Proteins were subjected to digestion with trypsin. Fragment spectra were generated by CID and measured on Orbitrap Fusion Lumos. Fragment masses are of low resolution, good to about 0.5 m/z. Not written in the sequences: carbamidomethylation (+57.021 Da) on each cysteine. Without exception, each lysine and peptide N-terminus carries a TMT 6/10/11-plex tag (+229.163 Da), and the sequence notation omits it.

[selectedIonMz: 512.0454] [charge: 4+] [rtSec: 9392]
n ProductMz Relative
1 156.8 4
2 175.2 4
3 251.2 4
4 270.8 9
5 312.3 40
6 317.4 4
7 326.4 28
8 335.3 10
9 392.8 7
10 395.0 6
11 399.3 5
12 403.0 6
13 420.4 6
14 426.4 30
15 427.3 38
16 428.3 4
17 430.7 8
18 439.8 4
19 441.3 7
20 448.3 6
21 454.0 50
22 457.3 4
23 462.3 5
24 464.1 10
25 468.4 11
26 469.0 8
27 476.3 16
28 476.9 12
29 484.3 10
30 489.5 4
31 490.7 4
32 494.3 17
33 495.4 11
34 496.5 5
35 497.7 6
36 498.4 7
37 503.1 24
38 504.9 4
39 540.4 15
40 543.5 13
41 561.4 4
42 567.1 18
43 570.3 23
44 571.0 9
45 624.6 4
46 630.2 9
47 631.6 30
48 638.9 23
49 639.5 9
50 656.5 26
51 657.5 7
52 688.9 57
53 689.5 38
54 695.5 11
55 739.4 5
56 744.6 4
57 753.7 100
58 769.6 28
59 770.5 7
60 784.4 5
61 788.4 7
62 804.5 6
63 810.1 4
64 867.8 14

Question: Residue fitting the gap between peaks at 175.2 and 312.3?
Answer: The spacing comes out at 137.1. That corresponds to histidine (H), residue mass 137.1.

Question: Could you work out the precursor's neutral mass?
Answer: The m/z less the proton mass (1.00728), all multiplied by 4, is 2044.152 Da.

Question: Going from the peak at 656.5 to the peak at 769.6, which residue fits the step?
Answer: The gap is 113.1, which matches leucine or isoleucine (L/I), residue mass 113.1.

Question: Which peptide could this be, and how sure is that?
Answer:
1. ISLLLHLLEDELDHR, confident, 99%

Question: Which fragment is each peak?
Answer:
753.7: b11²⁺
688.9: b10²⁺
454.0: b6²⁺
312.3: y2
427.3: y3
426.4: y10³⁺
631.6: b9²⁺
769.6: b5
656.5: b4
638.9: y10²⁺
570.3: y9²⁺
567.1: b8²⁺
540.4: y4
867.8: b13²⁺
543.5: b3
695.5: y11²⁺
335.3: y5²⁺
464.1: y11³⁺
270.8: y4²⁺
770.5: b5 13C
392.8: y6²⁺
657.5: b4 13C
784.4: y6
457.3: y7²⁺
428.3: y3 13C
810.1: b12²⁺
156.8: y2²⁺
175.2: y1

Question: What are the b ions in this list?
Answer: b3, b4, b5, b6, b8, b9, b10, b11, b12 and b13.

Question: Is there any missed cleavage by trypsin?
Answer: Zero.